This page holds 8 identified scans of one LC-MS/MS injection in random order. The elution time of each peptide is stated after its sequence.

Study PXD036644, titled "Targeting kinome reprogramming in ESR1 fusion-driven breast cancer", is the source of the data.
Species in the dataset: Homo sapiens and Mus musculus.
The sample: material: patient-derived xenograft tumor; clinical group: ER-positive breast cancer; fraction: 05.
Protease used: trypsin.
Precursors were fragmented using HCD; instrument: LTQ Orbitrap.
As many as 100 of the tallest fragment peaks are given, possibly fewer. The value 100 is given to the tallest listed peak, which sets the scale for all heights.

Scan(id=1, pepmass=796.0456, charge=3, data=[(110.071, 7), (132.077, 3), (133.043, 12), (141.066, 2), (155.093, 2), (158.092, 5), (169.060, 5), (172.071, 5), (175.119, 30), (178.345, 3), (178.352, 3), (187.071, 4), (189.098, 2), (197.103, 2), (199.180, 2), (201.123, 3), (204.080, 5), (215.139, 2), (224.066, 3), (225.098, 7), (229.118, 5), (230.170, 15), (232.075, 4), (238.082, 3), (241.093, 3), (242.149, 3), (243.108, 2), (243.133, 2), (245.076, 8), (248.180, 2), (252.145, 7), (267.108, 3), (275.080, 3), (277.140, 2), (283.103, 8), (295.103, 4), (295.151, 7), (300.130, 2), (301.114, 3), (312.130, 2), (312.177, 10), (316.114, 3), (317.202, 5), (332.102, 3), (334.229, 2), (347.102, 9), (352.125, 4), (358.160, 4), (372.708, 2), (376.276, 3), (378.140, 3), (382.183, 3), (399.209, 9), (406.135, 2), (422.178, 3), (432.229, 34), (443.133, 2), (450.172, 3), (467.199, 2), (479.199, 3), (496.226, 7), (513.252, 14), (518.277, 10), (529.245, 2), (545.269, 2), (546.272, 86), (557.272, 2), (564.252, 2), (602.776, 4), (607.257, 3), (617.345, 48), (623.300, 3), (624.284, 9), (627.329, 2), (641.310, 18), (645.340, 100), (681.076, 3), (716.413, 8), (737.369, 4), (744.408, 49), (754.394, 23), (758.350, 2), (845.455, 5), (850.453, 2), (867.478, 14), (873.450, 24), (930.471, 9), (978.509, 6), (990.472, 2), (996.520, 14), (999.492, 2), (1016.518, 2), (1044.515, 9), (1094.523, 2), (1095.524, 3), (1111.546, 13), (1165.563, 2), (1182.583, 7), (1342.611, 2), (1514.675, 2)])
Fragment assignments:
175.12,y1+ +R
312.18,y2+ +H
399.21,y3+ +S
513.25,y4+ +N
641.31,y5+ +Q
754.39,y6+ +L
867.48,y7+ +L
996.52,y8+ +E
1111.55,y9+ +D
1182.58,y10+ +A
1342.61,y11+ +C[Carbamidomethyl]
317.20,b1+ +[TMT6plex]-S
432.23,b2+ +D
546.27,b3+ +N
645.34,b4+ +V
744.41,b5+ +V
873.45,b6+ +E
930.47,b7+ +G
1044.52,b8+ +N
158.09,y1-NH3+
295.15,y2-NH3+
382.18,y3-NH3+
496.23,y4-NH3+
623.30,y5-H2O+
624.28,y5-NH3+
737.37,y6-NH3+
850.45,y7-NH3+
978.51,y8-H2O+
1094.52,y9-NH3+
1165.56,y10-NH3+
529.25,b3-NH3+
627.33,b4-H2O+
518.28,a3+
617.35,a4+
716.41,a5+
845.46,a6+
1016.52,a8+
169.06,int. EG-H2O
172.07,int. GN
187.07,int. EG
197.10,int. SH-CO
201.12,int. VE-CO
204.08,int. C[Carbamidomethyl]A-CO
215.14,int. EL-CO
225.10,int. SH
229.12,int. VE
232.08,int. C[Carbamidomethyl]A
242.15,int. LQ
243.11,int. QN
243.13,int. EL
245.08,int. DE
275.08,int. NC[Carbamidomethyl]
283.10,int. EGN-H2O
301.11,int. EGN
316.11,int. ADE
332.10,int. GNC[Carbamidomethyl]
347.10,int. C[Carbamidomethyl]AD
358.16,int. DEL
467.20,int. QNSH
110.07,immonium H
133.04,immonium C(cam)
230.17,tag ion
1095.52,y9-NH3+ isotope
Interpretation: [TMT6plex]-SDNVVEGNC[Carbamidomethyl]ADELLQNSHR
Match probability: 99%
Eluted at 49.1 min

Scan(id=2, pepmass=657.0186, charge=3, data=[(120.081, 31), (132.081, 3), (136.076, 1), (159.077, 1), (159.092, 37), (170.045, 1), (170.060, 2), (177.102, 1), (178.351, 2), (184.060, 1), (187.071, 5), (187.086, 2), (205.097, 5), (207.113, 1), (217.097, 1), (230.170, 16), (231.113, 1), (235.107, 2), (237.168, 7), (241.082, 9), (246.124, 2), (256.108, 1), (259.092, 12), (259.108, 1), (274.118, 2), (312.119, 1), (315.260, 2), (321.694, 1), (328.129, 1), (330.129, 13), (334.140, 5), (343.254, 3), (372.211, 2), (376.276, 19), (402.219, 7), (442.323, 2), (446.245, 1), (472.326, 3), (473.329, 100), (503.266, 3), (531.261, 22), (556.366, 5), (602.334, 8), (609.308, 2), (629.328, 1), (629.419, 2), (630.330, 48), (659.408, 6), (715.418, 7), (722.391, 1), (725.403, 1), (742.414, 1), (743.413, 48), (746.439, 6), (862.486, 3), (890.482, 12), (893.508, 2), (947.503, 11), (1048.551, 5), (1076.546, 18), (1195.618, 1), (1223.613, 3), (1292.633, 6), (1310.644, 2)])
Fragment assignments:
376.28,y1+ +K[TMT6plex]
473.33,y2+ +P
237.17,y2++
659.41,y3+ +W
746.44,y4+ +S
893.51,y5+ +F
402.22,b2+ +[TMT6plex]-GD
531.26,b3+ +E
630.33,b4+ +V
743.41,b5+ +I
890.48,b6+ +F
947.50,b7+ +G
1076.55,b8+ +E
1223.61,b9+ +F
1310.64,b10+ +S
321.69,y3-NH3++
725.40,b5-H2O+
1292.63,b10-H2O+
503.27,a3+
602.33,a4+
715.42,a5+
862.49,a6+
1048.55,a8+
1195.62,a9+
159.08,int. GE-CO
177.10,int. FG-CO
187.07,int. GE
205.10,int. FG
207.11,int. FS-CO
217.10,int. FS-H2O
235.11,int. FS
246.12,int. SW-CO
256.11,int. SW-H2O
274.12,int. SW
334.14,int. FGE
120.08,immonium F
159.09,immonium W
230.17,tag ion
Interpretation: [TMT6plex]-GDEVIFGEFSWPK[TMT6plex]
Match probability: 99%
Eluted at 96.7 min

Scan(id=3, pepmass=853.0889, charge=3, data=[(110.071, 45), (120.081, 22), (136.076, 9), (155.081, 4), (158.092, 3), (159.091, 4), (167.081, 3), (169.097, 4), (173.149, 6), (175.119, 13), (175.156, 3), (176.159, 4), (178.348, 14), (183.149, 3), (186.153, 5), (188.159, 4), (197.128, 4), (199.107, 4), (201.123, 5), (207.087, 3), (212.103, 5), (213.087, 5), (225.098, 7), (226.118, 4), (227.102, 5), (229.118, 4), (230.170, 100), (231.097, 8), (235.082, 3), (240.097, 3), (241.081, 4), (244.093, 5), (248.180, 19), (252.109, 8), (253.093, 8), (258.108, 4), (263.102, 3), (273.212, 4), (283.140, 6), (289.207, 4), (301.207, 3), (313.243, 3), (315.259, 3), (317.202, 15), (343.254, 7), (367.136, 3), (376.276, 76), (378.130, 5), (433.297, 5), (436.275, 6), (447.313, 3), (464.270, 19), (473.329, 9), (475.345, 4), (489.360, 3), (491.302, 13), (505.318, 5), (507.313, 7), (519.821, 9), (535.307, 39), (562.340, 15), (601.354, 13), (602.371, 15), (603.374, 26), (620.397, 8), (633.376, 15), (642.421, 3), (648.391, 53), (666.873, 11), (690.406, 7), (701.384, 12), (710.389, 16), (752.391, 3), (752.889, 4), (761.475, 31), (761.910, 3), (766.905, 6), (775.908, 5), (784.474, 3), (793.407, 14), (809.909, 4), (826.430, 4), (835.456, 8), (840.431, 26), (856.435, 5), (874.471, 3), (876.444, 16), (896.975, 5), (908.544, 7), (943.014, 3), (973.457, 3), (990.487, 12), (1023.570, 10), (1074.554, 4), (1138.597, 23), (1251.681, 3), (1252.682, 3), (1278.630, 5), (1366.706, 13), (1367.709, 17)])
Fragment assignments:
376.28,y1+ +K[TMT6plex]
491.30,y2+ +D
562.34,y3+ +A
633.38,y4+ +A
793.41,y5+ +C[Carbamidomethyl]
317.20,b1+ +[TMT6plex]-S
464.27,b2+ +F
535.31,b3+ +A
648.39,b4+ +L
761.48,b5+ +L
908.54,b6+ +F
1023.57,b7+ +D
1138.60,b8+ +D
1251.68,b9+ +I
1366.71,b10+ +D
752.39,b11++ +H
876.44,y6-CH4SO+
990.49,y7-CH4SO+
289.21,a1+
436.28,a2+
507.31,a3+
620.40,a4+
201.12,int. DI-CO
225.10,int. DH-CO
229.12,int. DI
252.11,int. HN
253.09,int. DH
258.11,int. AAD
263.10,int. FD
367.14,int. DHN
378.13,int. FDD
110.07,immonium H
120.08,immonium F
230.17,tag ion
752.89,b11++ isotope
1252.68,b9+ isotope
1367.71,b10+ isotope
Interpretation: [TMT6plex]-SFALLFDDIDHNM[Oxidation]C[Carbamidomethyl]AADK[TMT6plex]
Match probability: 99%
Eluted at 89.3 min

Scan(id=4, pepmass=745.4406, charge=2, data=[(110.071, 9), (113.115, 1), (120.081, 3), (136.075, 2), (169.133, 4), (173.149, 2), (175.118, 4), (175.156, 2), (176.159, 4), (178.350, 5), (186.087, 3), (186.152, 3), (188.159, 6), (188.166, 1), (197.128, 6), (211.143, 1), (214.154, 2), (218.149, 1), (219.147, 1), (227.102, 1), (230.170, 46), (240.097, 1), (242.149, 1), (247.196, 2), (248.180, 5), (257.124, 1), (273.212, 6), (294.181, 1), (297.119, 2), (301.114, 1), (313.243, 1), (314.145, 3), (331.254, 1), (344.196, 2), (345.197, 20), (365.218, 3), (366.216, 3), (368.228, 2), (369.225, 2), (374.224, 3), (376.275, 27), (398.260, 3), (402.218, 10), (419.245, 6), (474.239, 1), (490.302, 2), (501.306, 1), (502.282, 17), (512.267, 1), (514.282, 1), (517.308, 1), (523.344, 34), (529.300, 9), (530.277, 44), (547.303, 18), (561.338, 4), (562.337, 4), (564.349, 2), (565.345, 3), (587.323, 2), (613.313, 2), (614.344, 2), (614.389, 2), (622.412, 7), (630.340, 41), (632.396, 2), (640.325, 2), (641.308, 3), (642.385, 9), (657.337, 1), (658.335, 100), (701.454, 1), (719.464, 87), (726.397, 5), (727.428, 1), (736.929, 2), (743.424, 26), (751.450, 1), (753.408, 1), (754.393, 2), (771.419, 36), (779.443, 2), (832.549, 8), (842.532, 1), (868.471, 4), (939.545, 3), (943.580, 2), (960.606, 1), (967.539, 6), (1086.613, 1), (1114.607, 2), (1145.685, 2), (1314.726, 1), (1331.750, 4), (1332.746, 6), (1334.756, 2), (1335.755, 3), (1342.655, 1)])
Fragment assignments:
376.28,y1+ +K[TMT6plex]
523.34,y2+ +F
622.41,y3+ +V
719.46,y4+ +P
832.55,y5+ +I
960.61,y6+ +Q
1145.69,y8+ +GQ
345.20,b1+ +[TMT6plex]-D
402.22,b2+ +G
530.28,b3+ +Q
658.34,b4+ +Q
771.42,b5+ +I
868.47,b6+ +P
967.54,b7+ +V
1114.61,b8+ +F
701.45,y4-H2O+
943.58,y6-NH3+
512.27,b3-H2O+
640.33,b4-H2O+
641.31,b4-NH3+
753.41,b5-H2O+
754.39,b5-NH3+
374.22,a2+
502.28,a3+
630.34,a4+
743.42,a5+
939.55,a7+
1086.61,a8+
736.93,prec-NH3++
169.13,int. PV-CO
186.09,int. GQ
197.13,int. PV
211.14,int. IP
214.15,int. QI-CO
242.15,int. QI
257.12,int. QQ
314.15,int. GQQ
344.20,int. PVF
120.08,immonium F
230.17,tag ion
Interpretation: [TMT6plex]-DGQQIPVFK[TMT6plex]
Match probability: 99%
Eluted at 60.0 min

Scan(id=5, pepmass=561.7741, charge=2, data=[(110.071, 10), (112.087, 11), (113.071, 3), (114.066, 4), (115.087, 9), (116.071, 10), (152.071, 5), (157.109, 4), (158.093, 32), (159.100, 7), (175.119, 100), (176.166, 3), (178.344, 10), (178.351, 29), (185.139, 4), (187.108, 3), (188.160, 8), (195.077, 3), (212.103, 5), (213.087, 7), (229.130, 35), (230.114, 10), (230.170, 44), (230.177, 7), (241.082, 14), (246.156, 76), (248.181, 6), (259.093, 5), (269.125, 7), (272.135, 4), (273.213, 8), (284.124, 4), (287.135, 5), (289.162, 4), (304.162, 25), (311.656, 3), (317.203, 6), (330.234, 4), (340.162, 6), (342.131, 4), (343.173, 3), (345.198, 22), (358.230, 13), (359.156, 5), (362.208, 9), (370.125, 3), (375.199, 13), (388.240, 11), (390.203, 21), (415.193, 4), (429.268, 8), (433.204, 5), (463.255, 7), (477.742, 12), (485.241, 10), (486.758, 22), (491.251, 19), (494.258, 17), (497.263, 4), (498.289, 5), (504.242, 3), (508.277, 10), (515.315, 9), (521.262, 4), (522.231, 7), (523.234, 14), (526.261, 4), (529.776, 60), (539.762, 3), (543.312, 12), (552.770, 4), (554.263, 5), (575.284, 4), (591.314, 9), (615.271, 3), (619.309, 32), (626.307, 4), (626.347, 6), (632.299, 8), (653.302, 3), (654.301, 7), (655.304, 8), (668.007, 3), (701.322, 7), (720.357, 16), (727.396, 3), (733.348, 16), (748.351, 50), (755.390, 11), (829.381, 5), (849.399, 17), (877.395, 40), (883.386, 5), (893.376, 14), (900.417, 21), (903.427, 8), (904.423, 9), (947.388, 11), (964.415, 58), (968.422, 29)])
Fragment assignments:
175.12,y1+ +R
246.16,y2+ +A
375.20,y3+ +E
504.24,y4+ +E
632.30,y5+ +Q
733.35,y6+ +T
390.20,b1+ +[TMT6plex]-C[Carbamidomethyl]
491.25,b2+ +T
619.31,b3+ +Q
748.35,b4+ +E
877.40,b5+ +E
157.11,y1-H2O+
158.09,y1-NH3+
229.13,y2-NH3+
615.27,y5-NH3+
362.21,a1+
463.26,a2+
591.31,a3+
720.36,a4+
849.40,a5+
552.77,prec-H2O++
359.16,int. TQE
112.09,immonium R-NH3
230.17,tag ion
Interpretation: [TMT6plex]-C[Carbamidomethyl]TQEEAR
Match probability: 98%
Eluted at 19.7 min

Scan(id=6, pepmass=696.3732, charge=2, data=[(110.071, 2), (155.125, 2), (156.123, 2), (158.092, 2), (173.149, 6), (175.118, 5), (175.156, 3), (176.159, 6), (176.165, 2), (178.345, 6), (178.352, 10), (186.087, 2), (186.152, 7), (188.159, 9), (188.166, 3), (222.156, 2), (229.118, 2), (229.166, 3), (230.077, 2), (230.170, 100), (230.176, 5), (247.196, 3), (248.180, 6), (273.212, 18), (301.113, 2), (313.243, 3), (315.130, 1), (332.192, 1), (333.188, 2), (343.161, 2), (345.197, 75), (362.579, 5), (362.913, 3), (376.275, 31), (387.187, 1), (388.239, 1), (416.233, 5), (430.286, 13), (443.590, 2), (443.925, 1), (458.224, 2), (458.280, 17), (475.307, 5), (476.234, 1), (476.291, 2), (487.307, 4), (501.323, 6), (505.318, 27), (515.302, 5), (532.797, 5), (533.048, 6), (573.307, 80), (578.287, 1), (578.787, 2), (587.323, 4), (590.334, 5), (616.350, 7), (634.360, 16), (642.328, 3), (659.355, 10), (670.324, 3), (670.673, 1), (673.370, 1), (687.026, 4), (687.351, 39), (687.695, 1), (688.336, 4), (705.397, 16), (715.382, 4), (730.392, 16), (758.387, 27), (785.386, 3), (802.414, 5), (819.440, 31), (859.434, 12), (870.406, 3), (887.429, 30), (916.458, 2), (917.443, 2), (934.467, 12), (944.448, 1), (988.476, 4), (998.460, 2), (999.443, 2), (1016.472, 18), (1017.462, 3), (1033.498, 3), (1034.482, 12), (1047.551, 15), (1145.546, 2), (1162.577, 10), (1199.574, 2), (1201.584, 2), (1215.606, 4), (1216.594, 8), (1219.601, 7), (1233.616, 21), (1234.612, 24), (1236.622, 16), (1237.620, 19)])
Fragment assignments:
376.28,y1+ +K[TMT6plex]
505.32,y2+ +E
634.36,y3+ +E
705.40,y4+ +A
819.44,y5+ +N
934.47,y6+ +D
1047.55,y7+ +L
345.20,b1+ +[TMT6plex]-D
458.28,b2+ +L
573.31,b3+ +D
687.35,b4+ +N
758.39,b5+ +A
887.43,b6+ +E
1016.47,b7+ +E
487.31,y2-H2O+
616.35,y3-H2O+
802.41,y5-NH3+
916.46,y6-H2O+
917.44,y6-NH3+
670.32,b4-NH3+
870.41,b6-NH3+
998.46,b7-H2O+
999.44,b7-NH3+
430.29,a2+
659.36,a4+
730.39,a5+
859.43,a6+
988.48,a7+
158.09,int. NA-CO
186.09,int. NA
229.12,int. LD
230.08,int. DN
301.11,int. DNA
315.13,int. NAE
343.16,int. LDN
230.17,tag ion
Interpretation: [TMT6plex]-DLDNAEEK[TMT6plex]
Match probability: 99%
Eluted at 35.4 min

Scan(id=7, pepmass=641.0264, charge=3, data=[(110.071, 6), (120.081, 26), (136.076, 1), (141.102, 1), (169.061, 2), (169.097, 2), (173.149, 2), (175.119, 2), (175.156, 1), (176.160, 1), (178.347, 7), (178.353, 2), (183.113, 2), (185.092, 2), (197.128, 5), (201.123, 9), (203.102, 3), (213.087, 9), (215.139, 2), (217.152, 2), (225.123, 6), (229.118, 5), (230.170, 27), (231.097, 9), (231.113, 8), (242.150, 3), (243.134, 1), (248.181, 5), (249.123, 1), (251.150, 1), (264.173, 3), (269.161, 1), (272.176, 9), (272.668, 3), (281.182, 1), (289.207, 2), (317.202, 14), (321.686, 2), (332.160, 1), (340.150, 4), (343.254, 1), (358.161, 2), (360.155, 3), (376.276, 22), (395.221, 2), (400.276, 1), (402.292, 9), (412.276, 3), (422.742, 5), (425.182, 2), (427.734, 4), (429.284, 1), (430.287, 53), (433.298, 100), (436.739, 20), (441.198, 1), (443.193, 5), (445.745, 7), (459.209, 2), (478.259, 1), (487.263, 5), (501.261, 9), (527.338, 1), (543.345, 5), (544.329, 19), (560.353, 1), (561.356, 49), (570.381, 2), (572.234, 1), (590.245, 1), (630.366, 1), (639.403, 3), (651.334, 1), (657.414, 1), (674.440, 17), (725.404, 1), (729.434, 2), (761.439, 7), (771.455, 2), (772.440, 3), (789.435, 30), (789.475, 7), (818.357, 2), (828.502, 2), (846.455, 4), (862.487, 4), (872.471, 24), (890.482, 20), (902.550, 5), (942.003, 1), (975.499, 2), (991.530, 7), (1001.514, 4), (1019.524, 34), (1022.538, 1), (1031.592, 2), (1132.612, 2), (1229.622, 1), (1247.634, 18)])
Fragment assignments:
376.28,y1+ +K[TMT6plex]
433.30,y2+ +G
217.15,y2++
561.36,y3+ +Q
281.18,y3++
674.44,y4+ +L
902.55,y6+ +LD
1031.59,y7+ +E
317.20,b1+ +[TMT6plex]-S
430.29,b2+ +L
527.34,b3+ +P
789.44,b5+ +DF
890.48,b6+ +T
1019.52,b7+ +E
1132.61,b8+ +L
1247.63,b9+ +D
543.35,y3-H2O+
544.33,y3-NH3+
272.67,y3-NH3++
657.41,y4-NH3+
771.46,y5-H2O+
772.44,y5-NH3+
412.28,b2-H2O+
872.47,b6-H2O+
1001.51,b7-H2O+
1229.62,b9-H2O+
289.21,a1+
402.29,a2+
761.44,a5+
862.49,a6+
991.53,a7+
185.09,int. PD-CO
201.12,int. LD-CO
203.10,int. TE-CO
213.09,int. PD
215.14,int. EL-CO
225.12,int. EL-H2O
229.12,int. LD
231.10,int. TE
231.11,int. FT-H2O
242.15,int. LQ
243.13,int. EL
249.12,int. FT
340.15,int. ELD-H2O
358.16,int. ELD
360.16,int. PDF
459.21,int. TELD
590.25,int. PDFTE
120.08,immonium F
230.17,tag ion
Interpretation: [TMT6plex]-SLPDFTELDLQGK[TMT6plex]
Match probability: 99%
Eluted at 87.4 min

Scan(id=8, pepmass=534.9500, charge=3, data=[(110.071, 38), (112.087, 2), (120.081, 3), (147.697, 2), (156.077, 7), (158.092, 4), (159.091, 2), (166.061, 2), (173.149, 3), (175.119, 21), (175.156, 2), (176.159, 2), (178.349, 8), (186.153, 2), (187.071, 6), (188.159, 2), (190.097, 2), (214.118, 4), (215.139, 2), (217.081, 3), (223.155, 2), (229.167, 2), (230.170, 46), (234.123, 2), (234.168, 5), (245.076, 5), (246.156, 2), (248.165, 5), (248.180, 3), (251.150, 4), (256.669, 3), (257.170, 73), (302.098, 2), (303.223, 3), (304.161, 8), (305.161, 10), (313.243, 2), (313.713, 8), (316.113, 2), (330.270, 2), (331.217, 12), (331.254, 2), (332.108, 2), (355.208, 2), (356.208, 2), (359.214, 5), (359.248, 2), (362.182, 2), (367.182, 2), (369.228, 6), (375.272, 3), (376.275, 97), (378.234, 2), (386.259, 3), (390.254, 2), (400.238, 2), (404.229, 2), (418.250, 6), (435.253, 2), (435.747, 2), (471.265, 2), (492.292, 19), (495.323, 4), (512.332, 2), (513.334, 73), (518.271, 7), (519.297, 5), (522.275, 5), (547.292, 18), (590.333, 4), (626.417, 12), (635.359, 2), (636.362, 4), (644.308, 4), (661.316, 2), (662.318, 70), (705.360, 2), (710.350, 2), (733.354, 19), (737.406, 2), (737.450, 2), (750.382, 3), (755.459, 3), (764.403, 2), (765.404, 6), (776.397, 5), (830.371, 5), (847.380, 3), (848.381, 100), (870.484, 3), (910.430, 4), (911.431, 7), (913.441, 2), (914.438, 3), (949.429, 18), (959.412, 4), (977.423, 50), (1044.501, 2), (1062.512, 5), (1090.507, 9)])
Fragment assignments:
376.28,y1+ +K[TMT6plex]
513.33,y2+ +H
257.17,y2++
626.42,y3+ +L
313.71,y3++
755.46,y4+ +E
378.23,y4++
870.48,y5+ +D
435.75,y5++
471.27,y6++ +A
331.22,b1+ +[TMT6plex]-T
418.25,b2+ +S
547.29,b3+ +E
662.32,b4+ +D
733.35,b5+ +A
848.38,b6+ +D
977.42,b7+ +E
1090.51,b8+ +L
359.25,y1-NH3+
495.32,y2-H2O+
737.45,y4-H2O+
369.23,y4-H2O++
400.24,b2-H2O+
644.31,b4-H2O+
830.37,b6-H2O+
959.41,b7-H2O+
303.22,a1+
390.25,a2+
519.30,a3+
705.36,a5+
949.43,a7+
1062.51,a8+
187.07,int. DA
217.08,int. SE
223.16,int. LH-CO
245.08,int. ED
251.15,int. LH
302.10,int. DAD
316.11,int. EDA
332.11,int. SED
110.07,immonium H
230.17,tag ion
Interpretation: [TMT6plex]-TSEDADELHK[TMT6plex]
Match probability: 99%
Eluted at 32.9 min